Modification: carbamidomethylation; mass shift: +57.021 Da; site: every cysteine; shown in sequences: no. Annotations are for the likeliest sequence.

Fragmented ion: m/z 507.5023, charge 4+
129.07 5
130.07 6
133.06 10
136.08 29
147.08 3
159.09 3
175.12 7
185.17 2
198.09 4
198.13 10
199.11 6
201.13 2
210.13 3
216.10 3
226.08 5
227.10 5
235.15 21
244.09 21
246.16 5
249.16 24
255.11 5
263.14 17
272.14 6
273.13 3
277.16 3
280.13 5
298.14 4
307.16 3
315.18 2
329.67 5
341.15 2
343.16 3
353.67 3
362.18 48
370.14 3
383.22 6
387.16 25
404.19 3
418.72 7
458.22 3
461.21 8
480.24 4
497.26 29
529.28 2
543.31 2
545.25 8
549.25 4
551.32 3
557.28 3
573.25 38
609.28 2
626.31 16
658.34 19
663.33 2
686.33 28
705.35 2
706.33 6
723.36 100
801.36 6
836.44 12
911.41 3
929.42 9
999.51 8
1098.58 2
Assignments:
y(1) 175.12
y(2) 246.16
y(3) 383.22
y(4) 497.26
y(5) 626.31
y(6) 723.36
y(6) 2+ 362.18
y(7) 836.44
y(7) 2+ 418.72
y(8) 999.51
y(9) 1098.58
b(2) 272.14
b(3) 387.16
b(4) 573.25
b(5) 686.33
b(6) 801.36
b(7) 929.42
y(4)-NH3 480.24
y(5)-NH3 609.28
y(6)-H2O 705.35
y(6)-NH3 706.33
y(6)-NH3 2+ 353.67
b(2)-NH3 255.11
b(3)-NH3 370.14
b(7)-H2O 911.41
a(4) 545.25
a(5) 658.34
internal PE-CO 199.11
internal N(+0.98)Q-CO 216.10
internal PE 227.10
internal VY-CO 235.15
internal N(+0.98)Q 244.09
internal YL-CO 249.16
internal VY 263.14
internal YL 277.16
internal PEN 341.15
internal N(+0.98)QV 343.16
internal RDW 458.22
internal PENHA 549.25
Imm-Y 136.08
Imm-W 159.09
ID: DRDWIN(+0.98)QVYLPENHAR
Estimated confidence: high, 95%
PTMs: deamidation on N6
Elemental formula: C89H131N27O28
Error: +7.1 ppm
Share of listed intensity explained: 85%
Source protein: 1-aminocyclopropane-1-carboxylate synthase-like protein 1 (ACCS, Q96QU6)
Location: 369-384
Neutral mass: 2025.980 Da

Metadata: The sample was sourced from Homo sapiens. Enzyme used for proteolysis: trypsin. Fragmentation was carried out by HCD.